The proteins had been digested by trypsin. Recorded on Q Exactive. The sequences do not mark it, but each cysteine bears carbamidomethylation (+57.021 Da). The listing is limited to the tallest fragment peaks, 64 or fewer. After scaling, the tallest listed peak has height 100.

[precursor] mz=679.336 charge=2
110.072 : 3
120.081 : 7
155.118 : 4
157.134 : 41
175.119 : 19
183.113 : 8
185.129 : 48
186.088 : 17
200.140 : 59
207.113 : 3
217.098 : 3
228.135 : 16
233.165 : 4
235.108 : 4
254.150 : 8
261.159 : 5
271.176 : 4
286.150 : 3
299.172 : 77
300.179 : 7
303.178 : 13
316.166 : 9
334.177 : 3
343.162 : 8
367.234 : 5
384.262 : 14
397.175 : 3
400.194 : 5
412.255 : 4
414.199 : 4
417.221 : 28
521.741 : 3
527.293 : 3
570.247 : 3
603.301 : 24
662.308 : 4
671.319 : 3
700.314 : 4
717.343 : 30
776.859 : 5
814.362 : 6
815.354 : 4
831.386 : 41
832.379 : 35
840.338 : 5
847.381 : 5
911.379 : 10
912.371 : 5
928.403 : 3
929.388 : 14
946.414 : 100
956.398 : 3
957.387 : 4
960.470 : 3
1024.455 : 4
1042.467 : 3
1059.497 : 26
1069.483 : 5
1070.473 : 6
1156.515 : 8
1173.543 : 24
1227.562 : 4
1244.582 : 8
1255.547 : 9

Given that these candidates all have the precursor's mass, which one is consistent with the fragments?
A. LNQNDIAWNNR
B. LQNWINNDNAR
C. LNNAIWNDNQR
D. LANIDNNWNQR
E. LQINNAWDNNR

Answer: D (LANIDNNWNQR).

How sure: 0.99
Matched peaks: a2 157.13; y1 175.12; b2 185.13; AN internal 186.09; NI-CO internal 200.14; NI internal 228.14; a3 271.18; y2-NH3 286.15; b3 299.17; b3 iso1 300.18; y2 303.18; NID internal 343.16; a4 384.26; y3-NH3 400.19; b4 412.26; ANID internal 414.20; y3 417.22; y8-NH3^2 521.74; y4 603.30; y5-NH3 700.31; y5 717.34; y6-NH3 814.36; y6-NH3 iso1 815.35; y6 831.39; y6 iso1 832.38; y7-H2O 928.40; y7-NH3 929.39; y7 946.41; y8-NH3 1042.47; y8 1059.50; y9-NH3 1156.52; y9 1173.54; y10-NH3 1227.56; y10 1244.58